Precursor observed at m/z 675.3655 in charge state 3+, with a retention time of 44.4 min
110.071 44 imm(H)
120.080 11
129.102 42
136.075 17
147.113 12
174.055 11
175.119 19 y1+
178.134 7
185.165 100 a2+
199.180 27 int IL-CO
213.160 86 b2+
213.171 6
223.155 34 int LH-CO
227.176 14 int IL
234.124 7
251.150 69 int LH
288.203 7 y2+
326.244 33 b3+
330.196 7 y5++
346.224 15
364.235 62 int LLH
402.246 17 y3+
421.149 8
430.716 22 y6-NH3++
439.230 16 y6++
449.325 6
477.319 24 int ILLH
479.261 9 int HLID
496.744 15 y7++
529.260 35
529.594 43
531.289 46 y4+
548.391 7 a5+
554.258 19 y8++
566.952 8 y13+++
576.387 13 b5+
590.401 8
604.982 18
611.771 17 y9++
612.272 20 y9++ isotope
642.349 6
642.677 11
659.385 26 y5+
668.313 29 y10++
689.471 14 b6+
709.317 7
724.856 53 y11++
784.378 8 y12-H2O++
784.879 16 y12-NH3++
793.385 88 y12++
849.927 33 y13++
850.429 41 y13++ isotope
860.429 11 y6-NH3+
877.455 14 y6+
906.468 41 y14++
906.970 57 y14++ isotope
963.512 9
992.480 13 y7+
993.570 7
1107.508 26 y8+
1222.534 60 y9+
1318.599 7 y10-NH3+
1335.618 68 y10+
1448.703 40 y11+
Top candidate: VILLHLIDDDW[Dioxidation]KENLR [90%]
Formula: C91H146N24O28; Backbone bonds with an ion: 14 of 15; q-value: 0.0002; Species: Prevotella intermedia; Residues whose order the peaks leave open: V1-I2

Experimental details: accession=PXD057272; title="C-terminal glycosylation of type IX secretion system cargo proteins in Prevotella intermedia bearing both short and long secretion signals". Derived from Prevotella intermedia ATCC 25611 = DSM 20706. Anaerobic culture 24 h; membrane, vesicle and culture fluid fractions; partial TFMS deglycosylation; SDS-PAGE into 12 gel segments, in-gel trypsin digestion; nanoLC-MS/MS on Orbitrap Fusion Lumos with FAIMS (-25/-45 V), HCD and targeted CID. Conditions of this sample: strain: ATCC 25611; medium: brain-heart infusion and tryptic soy broth with hemin, vitamin K and cysteine; time: 24 h growth. The sample was digested using trypsin. Note that the instrument was Orbitrap Fusion Lumos.